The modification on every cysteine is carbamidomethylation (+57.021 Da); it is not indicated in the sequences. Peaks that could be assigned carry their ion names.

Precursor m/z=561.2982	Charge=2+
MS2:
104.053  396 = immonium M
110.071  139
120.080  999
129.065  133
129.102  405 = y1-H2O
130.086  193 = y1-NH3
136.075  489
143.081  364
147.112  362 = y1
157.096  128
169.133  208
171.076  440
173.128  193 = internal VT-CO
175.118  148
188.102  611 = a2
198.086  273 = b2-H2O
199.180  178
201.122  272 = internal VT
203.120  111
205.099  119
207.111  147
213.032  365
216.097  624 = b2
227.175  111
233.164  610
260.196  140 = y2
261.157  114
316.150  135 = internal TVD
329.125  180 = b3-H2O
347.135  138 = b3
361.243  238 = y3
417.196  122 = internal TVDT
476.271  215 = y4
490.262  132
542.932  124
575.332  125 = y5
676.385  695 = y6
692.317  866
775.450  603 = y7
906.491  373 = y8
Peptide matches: {"NTMVTVDTLK": "confident, 99%"}
Theoretical neutral mass: 1120.5798 Da
Mass error: +1.8 ppm
Cleavages seen: 8 of 9
From protein: Vps60 protein (DASC09_038610, A0AAV5QP96)
Location: 100-109
Precursor neutral mass: 1120.582 Da

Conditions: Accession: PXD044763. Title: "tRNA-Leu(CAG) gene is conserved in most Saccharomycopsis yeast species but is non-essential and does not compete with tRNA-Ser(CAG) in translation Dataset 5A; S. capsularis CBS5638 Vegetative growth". The origin of the sample is Saccharomycopsis capsularis. Enzyme used for proteolysis: trypsin. Data were collected on Q Exactive. These are deconvoluted peaks, so an ion of higher charge, the precursor included, can appear at its 1+ m/z.